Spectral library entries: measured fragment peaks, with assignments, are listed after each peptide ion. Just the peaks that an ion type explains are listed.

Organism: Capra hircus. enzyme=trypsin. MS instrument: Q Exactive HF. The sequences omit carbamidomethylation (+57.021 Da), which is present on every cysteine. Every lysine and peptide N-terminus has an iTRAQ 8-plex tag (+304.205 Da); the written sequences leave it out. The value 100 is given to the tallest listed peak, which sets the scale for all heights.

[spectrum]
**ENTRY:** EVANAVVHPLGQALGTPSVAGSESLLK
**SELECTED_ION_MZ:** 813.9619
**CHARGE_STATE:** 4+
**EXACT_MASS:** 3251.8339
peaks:
102.06  11 <immonium E>
110.07  40 <immonium H>
157.10  24 <internal PS-28>
167.08  28 <internal PS-18>
185.09  15 <internal PS>
396.23  14 <internal PLGQ>
434.25  29 <b1>
451.31  98 <y1>
467.26  15 <internal PLGQA>
562.82  29 <b8(2+)>
564.40  67 <y2>
667.89  16 <b10(2+)>
677.49  17 <y3>
696.40  22 <b11(2+)>
718.41  17 <b4>
760.43  54 <b12(2+)>
764.51  20 <y4>
789.44  34 <b5>
795.95  100 <b13(2+)>
852.49  33 <b14(2+)>
881.00  31 <b15(2+)>
888.51  34 <b6>
922.52  38 <b16-18(2+)>
931.52  18 <b16(2+)>
987.56  55 <b7>
1014.57  12 <b18-18(2+)>
1037.62  18 <y7>
1108.66  17 <y8>
1124.63  38 <b8>
Estimated confidence: very high

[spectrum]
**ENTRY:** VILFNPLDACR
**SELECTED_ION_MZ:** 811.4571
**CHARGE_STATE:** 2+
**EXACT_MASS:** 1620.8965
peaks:
175.12  100 <y1>
305.21  32 <tag ion>
376.28  37 <a1>
404.28  86 <b1>
406.19  78 <y3>
517.36  30 <b2>
630.44  34 <b3>
731.34  39 <y6>
992.45  31 <y8>
1105.55  29 <y9>
1218.63  45 <y10>
Estimated confidence: very high

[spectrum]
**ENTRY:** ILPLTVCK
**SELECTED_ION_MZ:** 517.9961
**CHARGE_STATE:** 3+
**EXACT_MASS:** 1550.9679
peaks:
133.04  12 <immonium C(cam)>
173.13  16 <internal TV-28>
183.15  16 <internal LP-28>
201.12  2 <internal TV>
211.14  9 <internal LP>
294.18  23 <internal PLT-18>
305.21  20 <tag ion>
306.17  7 <y2(2+)>
312.19  6 <internal PLT>
390.30  12 <a1>
418.29  94 <b1>
451.31  26 <y1>
503.38  10 <a2>
531.38  100 <b2>
594.32  2 <y2-17>
611.35  38 <y2>
628.43  2 <b3>
710.41  7 <y3>
741.52  10 <b4>
811.46  6 <y4>
824.55  11 <b5-18>
842.56  3 <b5>
Estimated confidence: very high

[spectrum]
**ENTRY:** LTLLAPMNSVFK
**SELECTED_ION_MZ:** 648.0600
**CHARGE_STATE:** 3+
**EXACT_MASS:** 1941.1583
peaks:
104.05  5 <immonium M>
169.10  5 <internal AP>
184.07  5 <internal NS-18>
201.11  41 <internal PM-28>
202.08  13 <internal NS>
229.10  26 <internal PM>
305.21  17 <tag ion>
343.14  27 <internal PMN>
390.30  8 <a1>
418.29  49 <b1>
430.17  10 <internal PMNS>
451.31  52 <y1>
491.35  4 <a2>
501.33  38 <b2-18>
519.34  50 <b2>
598.38  91 <y2>
604.43  17 <a3>
614.42  30 <b3-18>
632.43  100 <b3>
697.45  12 <y3>
717.51  11 <a4>
745.51  82 <b4>
784.48  11 <y4>
816.55  84 <b5>
881.50  5 <y5-17>
898.53  8 <y5>
1044.64  5 <b7>
Estimated confidence: very high

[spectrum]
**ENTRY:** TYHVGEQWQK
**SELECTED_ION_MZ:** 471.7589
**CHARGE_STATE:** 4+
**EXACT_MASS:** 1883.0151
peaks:
101.07  24 <immonium Q>
102.06  4 <immonium E>
110.07  100 <immonium H>
129.10  5 <internal VG-28>
136.08  10 <immonium Y>
157.10  4 <internal VG>
159.09  99 <immonium W>
209.14  3 <internal HV-28>
237.14  4 <internal HV>
258.11  3 <internal EQ>
305.21  9 <tag ion>
315.13  4 <internal GEQ>
353.69  50 <b3(2+)>
403.23  9 <b4(2+)>
406.26  15 <b1>
431.74  15 <b5(2+)>
451.31  34 <y1>
496.26  19 <b6(2+)>
541.32  11 <a2>
551.31  10 <b2-18>
560.29  7 <b7(2+)>
562.35  17 <y2-17>
569.32  43 <b2>
579.37  3 <y2>
678.38  8 <a3>
706.38  19 <b3>
Estimated confidence: very high